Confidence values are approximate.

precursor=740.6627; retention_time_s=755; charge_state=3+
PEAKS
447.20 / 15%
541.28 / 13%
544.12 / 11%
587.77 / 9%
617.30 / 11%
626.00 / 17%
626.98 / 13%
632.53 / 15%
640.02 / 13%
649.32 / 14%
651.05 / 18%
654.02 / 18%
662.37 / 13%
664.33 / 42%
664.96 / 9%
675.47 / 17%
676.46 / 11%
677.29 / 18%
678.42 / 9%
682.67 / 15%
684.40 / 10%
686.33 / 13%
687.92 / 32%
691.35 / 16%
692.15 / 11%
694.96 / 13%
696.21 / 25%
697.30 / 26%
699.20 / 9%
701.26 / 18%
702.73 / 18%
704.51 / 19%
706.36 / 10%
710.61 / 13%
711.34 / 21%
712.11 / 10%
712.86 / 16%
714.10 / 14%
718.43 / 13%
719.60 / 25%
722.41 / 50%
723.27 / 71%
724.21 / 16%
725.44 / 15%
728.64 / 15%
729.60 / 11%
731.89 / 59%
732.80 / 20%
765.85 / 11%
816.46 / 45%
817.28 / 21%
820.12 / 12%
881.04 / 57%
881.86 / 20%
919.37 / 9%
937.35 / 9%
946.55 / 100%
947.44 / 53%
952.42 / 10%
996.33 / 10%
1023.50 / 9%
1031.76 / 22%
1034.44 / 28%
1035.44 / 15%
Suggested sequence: GTAVMETEHEEGEGKETTER
Conf.: confident
Mods: none
Calculated monoisotopic mass: 2218.9648 Da
Cleavages seen: 7 of 19
Order taken from the database: G1-T2, E8-E19
Matched peaks: 664.33 is y17+++; 701.26 is y12++ or b13++; 765.85 is y13++; 816.46 is y14++; 881.04 is y15++; 946.55 is y16++; 1023.50 is b19++; 1031.76 is y18++

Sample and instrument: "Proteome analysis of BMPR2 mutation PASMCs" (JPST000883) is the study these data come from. The sample was sourced from Mus musculus. The sample: material: pulmonary artery smooth muscle cells; genotype: BMPR2 mutant, PERK conditional knockout; treatment: hypoxia. Proteolysis: trypsin. The spectra were recorded on Orbitrap Fusion ETD. Fragment masses are of low resolution, good to about 0.5 m/z.